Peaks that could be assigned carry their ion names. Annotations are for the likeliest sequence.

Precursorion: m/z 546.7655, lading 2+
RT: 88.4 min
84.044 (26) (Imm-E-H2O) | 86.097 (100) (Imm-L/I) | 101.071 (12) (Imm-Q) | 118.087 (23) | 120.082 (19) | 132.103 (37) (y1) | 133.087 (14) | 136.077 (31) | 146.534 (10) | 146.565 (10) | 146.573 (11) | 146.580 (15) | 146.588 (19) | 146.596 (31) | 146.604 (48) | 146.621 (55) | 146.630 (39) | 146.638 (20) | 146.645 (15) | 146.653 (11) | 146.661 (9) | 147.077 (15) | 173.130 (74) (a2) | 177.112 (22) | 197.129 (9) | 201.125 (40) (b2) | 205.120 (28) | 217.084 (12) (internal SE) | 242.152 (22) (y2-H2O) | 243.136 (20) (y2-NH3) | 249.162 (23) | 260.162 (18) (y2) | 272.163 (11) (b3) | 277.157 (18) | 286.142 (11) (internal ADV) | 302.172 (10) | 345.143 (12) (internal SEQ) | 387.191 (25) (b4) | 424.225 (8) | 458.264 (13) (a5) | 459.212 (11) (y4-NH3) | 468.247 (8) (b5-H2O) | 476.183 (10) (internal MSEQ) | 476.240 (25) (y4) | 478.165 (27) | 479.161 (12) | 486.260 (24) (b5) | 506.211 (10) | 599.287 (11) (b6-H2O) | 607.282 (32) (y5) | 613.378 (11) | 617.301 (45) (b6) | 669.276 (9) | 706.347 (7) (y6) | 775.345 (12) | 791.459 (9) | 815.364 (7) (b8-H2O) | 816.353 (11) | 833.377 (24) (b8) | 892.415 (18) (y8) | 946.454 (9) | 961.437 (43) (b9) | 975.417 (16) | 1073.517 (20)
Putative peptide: SLADVMSEQL
Confidence in the match: very strong
Next best: none in contention
Mods: none
Chemical formula: C45H77N11O18S
Precursor error: -0.4 ppm
Bonds covered: 7 of 9
From protein: Serine/threonine-protein kinase RIO3 (RIOK3, O14730)
Species: Homo sapiens
Stretches of unproven order: S1-L2, S7-E8
Apparently also in the isolation window: YLFYDGESV, 2+, precursor 546.75. Ions: 118.087 [y1] | 205.120 [y2] | 277.157 [b2] | 424.225 [b3] | 506.211 [y5] | 669.276 [y6] | 816.353 [y7] | 975.417 [b8]

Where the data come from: The analysed material came from Homo sapiens. Sample conditions: run type: fraction series; strain: SK-N-MC expressing HLA-A*02:01; material: cells; health: Ewing sarcoma; treatment: untreated; extract: HLA class I peptides (bb7.2 immunoprecipitation); fraction: 4. Enzyme field: none; sample not digested. The data come from Orbitrap Fusion.